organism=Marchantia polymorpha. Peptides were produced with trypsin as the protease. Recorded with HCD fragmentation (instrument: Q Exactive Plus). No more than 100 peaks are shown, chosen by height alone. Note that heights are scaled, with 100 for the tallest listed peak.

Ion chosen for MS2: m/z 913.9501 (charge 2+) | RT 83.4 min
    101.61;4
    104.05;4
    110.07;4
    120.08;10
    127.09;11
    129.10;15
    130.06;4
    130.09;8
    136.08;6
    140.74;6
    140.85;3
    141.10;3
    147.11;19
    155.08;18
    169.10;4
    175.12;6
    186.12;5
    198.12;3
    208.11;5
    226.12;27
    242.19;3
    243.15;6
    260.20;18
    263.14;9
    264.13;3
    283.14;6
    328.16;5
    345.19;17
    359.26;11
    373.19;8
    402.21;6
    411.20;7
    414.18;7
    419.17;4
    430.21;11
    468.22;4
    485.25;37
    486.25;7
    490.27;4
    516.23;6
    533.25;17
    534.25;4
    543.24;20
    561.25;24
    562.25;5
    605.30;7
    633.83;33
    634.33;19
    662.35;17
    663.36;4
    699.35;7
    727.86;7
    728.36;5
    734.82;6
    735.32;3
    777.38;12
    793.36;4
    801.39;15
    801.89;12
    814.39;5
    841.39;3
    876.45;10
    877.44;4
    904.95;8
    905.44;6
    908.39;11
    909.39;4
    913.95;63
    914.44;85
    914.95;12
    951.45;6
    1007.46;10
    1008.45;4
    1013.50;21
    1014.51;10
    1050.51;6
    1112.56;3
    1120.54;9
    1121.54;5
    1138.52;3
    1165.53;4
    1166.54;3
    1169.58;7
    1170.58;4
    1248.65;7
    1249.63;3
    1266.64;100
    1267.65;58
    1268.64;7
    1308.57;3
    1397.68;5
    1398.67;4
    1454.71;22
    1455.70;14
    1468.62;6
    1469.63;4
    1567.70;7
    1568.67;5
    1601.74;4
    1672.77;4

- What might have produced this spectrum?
  GPAFGMPGVHVDGMDVLK
Probability: 99%

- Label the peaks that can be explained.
  104.05 -> imm M; 110.07 -> imm H; 120.08 -> imm F; 127.09 -> a2; 129.10 -> y1-H2O; 130.09 -> y1-NH3; 141.10 -> int(PA-CO); 147.11 -> y1; 155.08 -> b2; 169.10 -> int(PA); 198.12 -> a3; 208.11 -> b3-H2O; 226.12 -> b3; 242.19 -> y2-H2O; 260.20 -> y2; 345.19 -> a4; 359.26 -> y3; 373.19 -> b4; 402.21 -> a5; 430.21 -> b5; 490.27 -> int(PGVHV); 533.25 -> a6; 534.25 -> a6 13C; 543.24 -> b6-H2O; 561.25 -> b6; 562.25 -> b6 13C; 605.30 -> int(PGVHVD); 633.83 -> y12++; 634.33 -> y12++ 13C; 662.35 -> y6; 663.36 -> y6 13C; 699.35 -> y13++; 727.86 -> y14++; 728.36 -> y14++ 13C; 734.82 -> b15++; 735.32 -> b15++ 13C; 777.38 -> y7; 801.39 -> y15++; 801.89 -> y15++ 13C; 814.39 -> b9; 876.45 -> y8; 904.95 -> p-H2O++; 905.44 -> p-H2O++ 13C; 913.95 -> p++; 914.44 -> p++ 13C; 914.95 -> p++ 13C2; 951.45 -> b10; 1013.50 -> y9; 1014.51 -> y9 13C; 1050.51 -> b11; 1112.56 -> y10; 1165.53 -> b12; 1166.54 -> b12 13C; 1169.58 -> y11; 1248.65 -> y12-H2O; 1249.63 -> y12-NH3; 1266.64 -> y12; 1267.65 -> y12 13C; 1268.64 -> y12 13C2; 1397.68 -> y13; 1454.71 -> y14; 1455.70 -> y14 13C; 1468.62 -> b15; 1469.63 -> b15 13C; 1567.70 -> b16

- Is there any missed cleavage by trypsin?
  No missed sites.